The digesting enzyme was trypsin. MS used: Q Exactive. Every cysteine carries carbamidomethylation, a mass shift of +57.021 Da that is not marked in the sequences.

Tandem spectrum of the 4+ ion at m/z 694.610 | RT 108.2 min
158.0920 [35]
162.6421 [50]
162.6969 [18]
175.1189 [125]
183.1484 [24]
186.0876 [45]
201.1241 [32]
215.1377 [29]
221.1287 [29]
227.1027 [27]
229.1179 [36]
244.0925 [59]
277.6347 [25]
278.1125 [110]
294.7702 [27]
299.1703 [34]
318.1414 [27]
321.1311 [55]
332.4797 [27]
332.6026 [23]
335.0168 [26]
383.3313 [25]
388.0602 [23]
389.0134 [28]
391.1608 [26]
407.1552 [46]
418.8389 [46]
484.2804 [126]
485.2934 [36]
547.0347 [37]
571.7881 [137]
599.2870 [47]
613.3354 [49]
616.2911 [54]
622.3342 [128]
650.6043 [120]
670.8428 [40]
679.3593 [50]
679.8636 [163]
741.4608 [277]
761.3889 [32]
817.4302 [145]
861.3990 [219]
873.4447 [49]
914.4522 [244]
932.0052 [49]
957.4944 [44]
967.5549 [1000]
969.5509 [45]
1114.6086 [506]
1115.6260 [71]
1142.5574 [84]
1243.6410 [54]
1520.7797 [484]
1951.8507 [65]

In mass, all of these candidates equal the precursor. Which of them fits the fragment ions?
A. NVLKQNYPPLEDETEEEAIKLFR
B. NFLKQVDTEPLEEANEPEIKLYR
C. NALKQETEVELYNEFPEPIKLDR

Best fit: C

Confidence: 0.99
Matched peaks: a2+ = 158.0920; y1+ = 175.1189; b2+ = 186.0876; internal-EV-CO = 201.1241; internal-PE = 227.1027; internal-EV = 229.1179; internal-NE = 244.0925; internal-YN = 278.1125; b3+ = 299.1703; internal-NEF = 391.1608; internal-YNE = 407.1552; y8++ = 484.2804; b10++ = 571.7881; y10-H2O++ = 613.3354; y10++ = 622.3342; y11-NH3++ = 670.8428; y11++ = 679.3593; y6+ = 741.4608; y13++ = 817.4302; y14-NH3++ = 873.4447; b8+ = 914.4522; y8+ = 967.5549; y9+ = 1114.6086; b10+ = 1142.5574; b21++ = 1243.6410; y12+ = 1520.7797